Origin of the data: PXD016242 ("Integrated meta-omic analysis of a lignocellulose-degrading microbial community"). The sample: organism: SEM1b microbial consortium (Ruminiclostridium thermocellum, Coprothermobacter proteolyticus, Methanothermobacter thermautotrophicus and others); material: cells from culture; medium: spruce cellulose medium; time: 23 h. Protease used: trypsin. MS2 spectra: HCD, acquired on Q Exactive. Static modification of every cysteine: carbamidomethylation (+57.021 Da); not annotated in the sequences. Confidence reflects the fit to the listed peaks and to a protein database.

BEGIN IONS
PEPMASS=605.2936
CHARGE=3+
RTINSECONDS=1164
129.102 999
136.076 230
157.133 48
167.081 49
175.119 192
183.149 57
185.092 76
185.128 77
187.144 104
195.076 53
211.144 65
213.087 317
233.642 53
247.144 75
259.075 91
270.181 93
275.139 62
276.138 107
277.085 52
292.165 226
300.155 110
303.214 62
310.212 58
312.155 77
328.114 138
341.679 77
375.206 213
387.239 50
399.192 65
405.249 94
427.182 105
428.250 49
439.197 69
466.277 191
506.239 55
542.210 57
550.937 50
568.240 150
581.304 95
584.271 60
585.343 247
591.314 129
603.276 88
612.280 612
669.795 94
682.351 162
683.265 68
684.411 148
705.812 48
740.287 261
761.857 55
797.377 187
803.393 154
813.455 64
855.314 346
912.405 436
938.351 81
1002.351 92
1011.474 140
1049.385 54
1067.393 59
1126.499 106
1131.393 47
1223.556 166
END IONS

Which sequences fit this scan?
YKLADPDVDDTDYKR
Chance of being right: 0.99
Runners-up: n/a

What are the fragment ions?
612.280,y10++
912.405,y7
213.087,int DP
136.076,Y immonium
292.165,b2
175.119,y1
466.277,y3
797.377,y6
1223.556,y10
682.351,y5
803.393,b7
1011.474,y8
328.114,int DPD
591.314,b5
300.155,int LAD
1126.499,y9
427.182,int DPDV
581.304,y4
405.249,b3
669.795,y11++
603.276,y10-H2O++
185.128,int LA
341.679,y5++
312.155,int PDV
185.092,int DP-CO
399.192,y6++
275.139,b2-NH3
303.214,y2
542.210,int PDVDD
506.239,y8++
761.857,y13++
233.642,y3++
387.239,b3-H2O
550.937,y14+++
428.250,int KLAD
157.133,int LA-CO